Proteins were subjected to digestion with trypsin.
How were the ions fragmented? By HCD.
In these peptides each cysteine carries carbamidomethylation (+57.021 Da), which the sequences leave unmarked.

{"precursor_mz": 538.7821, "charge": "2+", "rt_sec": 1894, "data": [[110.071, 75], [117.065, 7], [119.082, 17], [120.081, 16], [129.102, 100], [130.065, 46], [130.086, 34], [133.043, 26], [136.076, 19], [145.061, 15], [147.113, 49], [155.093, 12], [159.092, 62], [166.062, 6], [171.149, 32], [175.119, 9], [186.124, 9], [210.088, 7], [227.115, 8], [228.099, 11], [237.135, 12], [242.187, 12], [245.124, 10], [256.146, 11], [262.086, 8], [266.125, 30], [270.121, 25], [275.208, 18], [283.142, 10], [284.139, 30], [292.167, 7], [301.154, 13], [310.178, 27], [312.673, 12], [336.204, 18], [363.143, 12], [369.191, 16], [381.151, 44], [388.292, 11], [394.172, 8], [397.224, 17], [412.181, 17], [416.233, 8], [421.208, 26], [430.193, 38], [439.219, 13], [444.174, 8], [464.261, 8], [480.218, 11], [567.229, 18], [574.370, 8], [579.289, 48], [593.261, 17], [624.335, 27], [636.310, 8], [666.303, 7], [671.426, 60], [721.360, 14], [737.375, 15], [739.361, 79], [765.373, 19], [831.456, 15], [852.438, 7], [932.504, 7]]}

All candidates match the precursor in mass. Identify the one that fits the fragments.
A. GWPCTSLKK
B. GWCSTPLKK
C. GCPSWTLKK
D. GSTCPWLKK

D, i.e. GSTCPWLKK. Matches among the b and y ions: 3 for A, 3 for B, 3 for C and 9 for D.

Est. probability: 99%
Identified fragments:
117.065 a2
129.102 y1-H2O
130.086 y1-NH3
133.043 C(cam) immonium
145.061 b2
147.113 y1
159.092 W immonium
228.099 b3-H2O
275.208 y2
388.292 y3
397.224 int PWL
416.233 y6 2+
444.174 int CPW
574.370 y4
671.426 y5
831.456 y6
932.504 y7